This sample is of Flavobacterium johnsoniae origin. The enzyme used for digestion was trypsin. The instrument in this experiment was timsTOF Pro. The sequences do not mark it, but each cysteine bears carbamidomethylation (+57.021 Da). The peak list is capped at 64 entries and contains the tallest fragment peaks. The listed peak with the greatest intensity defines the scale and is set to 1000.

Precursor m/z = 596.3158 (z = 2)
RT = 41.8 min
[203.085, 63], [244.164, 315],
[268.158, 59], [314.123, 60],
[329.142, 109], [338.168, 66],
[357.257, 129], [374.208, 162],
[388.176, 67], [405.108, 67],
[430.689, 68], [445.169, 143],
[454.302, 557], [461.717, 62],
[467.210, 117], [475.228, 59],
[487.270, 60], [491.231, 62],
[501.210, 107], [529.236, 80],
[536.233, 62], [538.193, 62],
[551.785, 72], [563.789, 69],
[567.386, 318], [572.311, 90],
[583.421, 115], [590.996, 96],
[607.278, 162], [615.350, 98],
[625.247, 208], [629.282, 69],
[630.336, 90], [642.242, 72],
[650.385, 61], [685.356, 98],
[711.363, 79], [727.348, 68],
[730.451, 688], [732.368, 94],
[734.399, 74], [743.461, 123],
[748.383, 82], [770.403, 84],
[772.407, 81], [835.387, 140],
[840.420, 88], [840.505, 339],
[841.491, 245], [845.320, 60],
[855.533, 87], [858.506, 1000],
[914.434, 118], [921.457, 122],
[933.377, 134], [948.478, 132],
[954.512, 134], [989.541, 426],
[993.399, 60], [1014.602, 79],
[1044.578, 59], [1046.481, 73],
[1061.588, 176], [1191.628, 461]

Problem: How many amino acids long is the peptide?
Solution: Length: 10 residues.

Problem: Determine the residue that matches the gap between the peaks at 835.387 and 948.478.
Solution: The gap amounts to 113.091; the matching residue is leucine or isoleucine (L/I) at residue mass 113.084.

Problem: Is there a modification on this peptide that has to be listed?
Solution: None.

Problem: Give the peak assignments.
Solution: 244.164 -> y2 +PK | 454.302 -> y4 +PL | 567.386 -> y5 +L | 730.451 -> y6 +Y | 858.506 -> y7 +Q | 989.541 -> y8 +M | 203.085 -> b2 +MA | 625.247 -> b5 +MQY | 835.387 -> b7 +LP | 948.478 -> b8 +L | 841.491 -> y7-17 | 1191.628 -> p | 374.208 -> internal YLP

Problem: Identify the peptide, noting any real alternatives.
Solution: MAMQYLPLPK, probability 99%

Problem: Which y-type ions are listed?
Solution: y2, y4, y5, y6, y7 and y8.

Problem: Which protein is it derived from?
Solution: Prokaryotic RING finger family 4 (SAMN05444388_102283, A0A1M5IXD0), residues 191 to 200.

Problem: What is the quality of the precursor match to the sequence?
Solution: Calculation gives m/z 596.3169, hence an error of -1.8 ppm.